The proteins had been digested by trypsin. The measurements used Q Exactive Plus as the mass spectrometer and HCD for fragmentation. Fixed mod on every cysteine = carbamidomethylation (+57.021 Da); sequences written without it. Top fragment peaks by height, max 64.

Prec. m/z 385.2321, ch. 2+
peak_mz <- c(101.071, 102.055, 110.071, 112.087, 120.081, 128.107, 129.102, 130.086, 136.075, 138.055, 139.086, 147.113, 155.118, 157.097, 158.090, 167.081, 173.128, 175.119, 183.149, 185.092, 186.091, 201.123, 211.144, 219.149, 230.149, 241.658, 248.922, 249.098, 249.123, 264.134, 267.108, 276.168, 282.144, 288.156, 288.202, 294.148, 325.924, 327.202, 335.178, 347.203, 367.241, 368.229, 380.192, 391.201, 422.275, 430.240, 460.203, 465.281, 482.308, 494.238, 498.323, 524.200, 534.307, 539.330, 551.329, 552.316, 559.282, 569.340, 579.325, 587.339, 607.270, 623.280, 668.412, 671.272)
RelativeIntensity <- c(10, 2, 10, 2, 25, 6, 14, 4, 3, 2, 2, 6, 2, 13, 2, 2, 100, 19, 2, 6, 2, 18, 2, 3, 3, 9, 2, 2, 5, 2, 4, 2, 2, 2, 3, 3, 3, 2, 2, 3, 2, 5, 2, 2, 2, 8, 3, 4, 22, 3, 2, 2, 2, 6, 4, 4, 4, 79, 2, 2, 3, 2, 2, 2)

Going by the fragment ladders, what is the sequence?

Precursor record: m/z 385.2321 | charge 2+ | neutral mass 768.450 Da.

y series (read from the C-terminus; start 19.018, water plus a proton):
y1 175.119: +156.101 = R
y2 288.202: +113.083 = L/I
y4 482.308: +194.106 = possibly P + P
y5 569.340: +87.032 = S
y6 668.412: +99.072 = V
From the end of the y ladder to the whole peptide (MH+): 101.04 = T

b-ion series, N-terminus onward, starting at 1.007 (a proton):
b2 201.123: +200.116 = maybe L/I + S, or T + V; order not shown
b3 288.156: +87.033 = S

So far the sequence reads TVS[194.106]LR, with masses in place of the unread parts. L is written for L/I.

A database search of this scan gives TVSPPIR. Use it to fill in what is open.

194.106: PP, 194.106 by calculation
The peptide's calculated mass is 768.449 Da.

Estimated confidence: high
Annotated peaks: 175.119: y1 +R | 288.202: y2 +I | 482.308: y4 +PP | 241.658: y4^2 | 569.340: y5 +S | 668.412: y6 +V | 201.123: b2 +TV | 288.156: b3 +S | 158.090: y1-NH3 | 368.229: y3-NH3 | 465.281: y4-NH3 | 551.329: y5-H2O | 552.316: y5-NH3 | 276.168: y5-H2O^2 | 173.128: a2 | 157.097: internal SP-CO | 167.081: internal SP-H2O | 183.149: internal PI-CO | 185.092: internal SP | 211.144: internal PI | 264.134: internal SPP-H2O | 282.144: internal SPP | 112.087: imm(R-NH3)